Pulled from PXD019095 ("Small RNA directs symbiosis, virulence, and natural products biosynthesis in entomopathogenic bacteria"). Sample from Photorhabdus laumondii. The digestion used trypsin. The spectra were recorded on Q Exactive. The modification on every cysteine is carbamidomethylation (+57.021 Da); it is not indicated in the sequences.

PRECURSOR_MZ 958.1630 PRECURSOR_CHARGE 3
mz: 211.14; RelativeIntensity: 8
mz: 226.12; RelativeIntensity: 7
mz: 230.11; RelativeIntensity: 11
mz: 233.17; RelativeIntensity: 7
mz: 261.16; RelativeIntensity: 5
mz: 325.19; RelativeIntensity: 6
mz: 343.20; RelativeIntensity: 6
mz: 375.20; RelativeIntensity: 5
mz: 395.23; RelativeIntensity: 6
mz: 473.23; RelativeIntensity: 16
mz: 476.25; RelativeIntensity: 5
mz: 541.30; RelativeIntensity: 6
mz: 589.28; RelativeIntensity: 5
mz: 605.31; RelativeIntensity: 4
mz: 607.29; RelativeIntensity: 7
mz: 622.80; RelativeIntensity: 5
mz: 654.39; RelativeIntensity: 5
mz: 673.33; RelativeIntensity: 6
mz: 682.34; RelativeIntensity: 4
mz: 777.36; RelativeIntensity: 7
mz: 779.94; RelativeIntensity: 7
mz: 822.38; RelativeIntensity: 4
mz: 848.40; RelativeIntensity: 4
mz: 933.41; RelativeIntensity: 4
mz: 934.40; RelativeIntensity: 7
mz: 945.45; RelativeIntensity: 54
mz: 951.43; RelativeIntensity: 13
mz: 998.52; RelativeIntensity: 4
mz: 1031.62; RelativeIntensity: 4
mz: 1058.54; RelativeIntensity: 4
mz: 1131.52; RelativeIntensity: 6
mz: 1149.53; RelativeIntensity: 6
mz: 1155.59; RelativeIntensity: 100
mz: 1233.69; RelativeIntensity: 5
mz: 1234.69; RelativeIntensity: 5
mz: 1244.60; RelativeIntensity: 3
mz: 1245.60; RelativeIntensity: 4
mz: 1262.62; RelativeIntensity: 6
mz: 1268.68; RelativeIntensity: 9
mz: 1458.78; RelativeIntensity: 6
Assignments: y11 at 1155.59, y9 at 945.45, y9++ at 473.23, b8 at 951.43, internal TQ at 230.11, y12 at 1268.68, internal LP at 211.14, b5 at 607.29, y7 at 777.36, a2 at 233.17, internal PAG at 226.12, b8-NH3 at 934.40, b10 at 1149.53, internal ITQ at 343.20, internal PTITQ at 541.30, b11 at 1262.62, internal ITQ-H2O at 325.19, b10-H2O at 1131.52, b4 at 476.25, internal PTITQL at 654.39, b2 at 261.16, b5-H2O at 589.28, b3 at 375.20, y5 at 605.31, y10 at 1058.54, b8-H2O at 933.41, b7 at 822.38, y8 at 848.40, b11-H2O isotope at 1245.60, b11-H2O at 1244.60
Proposed peptide: FINTMSQEPTITQLLPLPAGDDETLK (99%)
PTMs: none
Elemental formula: C127H206N30O43S
Monoisotopic mass: 2871.4576 Da
Protein's organism: Photorhabdus laumondii
Precursor neutral mass: 2871.467 Da